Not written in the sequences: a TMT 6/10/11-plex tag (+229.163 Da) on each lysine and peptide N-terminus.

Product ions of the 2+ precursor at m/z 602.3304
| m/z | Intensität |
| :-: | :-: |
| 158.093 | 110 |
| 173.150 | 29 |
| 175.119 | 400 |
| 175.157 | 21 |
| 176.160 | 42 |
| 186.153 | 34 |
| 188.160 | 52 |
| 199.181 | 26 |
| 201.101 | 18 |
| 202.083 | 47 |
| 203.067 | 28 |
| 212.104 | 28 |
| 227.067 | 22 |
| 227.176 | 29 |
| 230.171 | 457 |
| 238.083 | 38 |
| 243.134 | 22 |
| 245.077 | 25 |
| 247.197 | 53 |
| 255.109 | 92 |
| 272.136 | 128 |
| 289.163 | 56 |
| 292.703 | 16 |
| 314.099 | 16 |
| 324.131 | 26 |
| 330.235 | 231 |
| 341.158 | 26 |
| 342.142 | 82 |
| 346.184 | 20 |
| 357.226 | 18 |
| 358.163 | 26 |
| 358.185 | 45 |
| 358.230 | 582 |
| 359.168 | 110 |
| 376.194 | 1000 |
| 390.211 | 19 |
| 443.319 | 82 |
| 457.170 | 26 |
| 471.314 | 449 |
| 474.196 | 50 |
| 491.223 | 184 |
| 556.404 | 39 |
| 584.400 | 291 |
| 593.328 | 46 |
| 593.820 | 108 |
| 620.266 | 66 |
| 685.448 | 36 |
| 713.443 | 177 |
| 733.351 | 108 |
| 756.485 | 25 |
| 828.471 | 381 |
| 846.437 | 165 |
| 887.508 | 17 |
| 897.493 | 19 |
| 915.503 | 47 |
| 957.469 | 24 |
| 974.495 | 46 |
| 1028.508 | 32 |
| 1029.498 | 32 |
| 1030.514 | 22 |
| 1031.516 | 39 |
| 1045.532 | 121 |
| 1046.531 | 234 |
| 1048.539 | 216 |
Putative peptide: QLLEDSNR [99%]
Mods: only the fixed ones
Molecular formula: C47[13C]4H87N14[15N]O18
Share of listed intensity explained: 79%
Protein match: Spectrin alpha chain (alpha-Spec, P13395)
Residues: 570-577
Residues the ladder does not order: none
Fragment assignments: y(1)-17 at 158.09 | y(1) at 175.12 | int(LL-28) at 199.18 | int(SN) at 202.08 | int(DS) at 203.07 | int(ED-18) at 227.07 | int(LL) at 227.18 | intact tag at 230.17 | int(LE) at 243.13 | int(ED) at 245.08 | y(2)-17 at 272.14 | y(2) at 289.16 | a(1) at 330.24 | int(LED) at 358.16 | y(3)-18 at 358.19 | b(1) at 358.23 | y(3)-17 at 359.17 | y(3) at 376.19 | a(2) at 443.32 | b(2) at 471.31 | y(4)-17 at 474.20 | y(4) at 491.22 | a(3) at 556.40 | b(3) at 584.40 | prec-18^2 at 593.33 | prec-17^2 at 593.82 | y(5) at 620.27 | a(4) at 685.45 | b(4) at 713.44 | y(6) at 733.35 | b(5) at 828.47 | y(7) at 846.44 | a(6) at 887.51 | b(6)-18 at 897.49 | b(6) at 915.50

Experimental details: The biological material was derived from Drosophila melanogaster. The sample: run type: fraction series; strain: w1118; material: thorax (skeletal muscle), male; mixed conditions: age 1 week and 8 weeks; fraction: 12. The proteins underwent trypsin digestion. Measured on Orbitrap Fusion (HCD).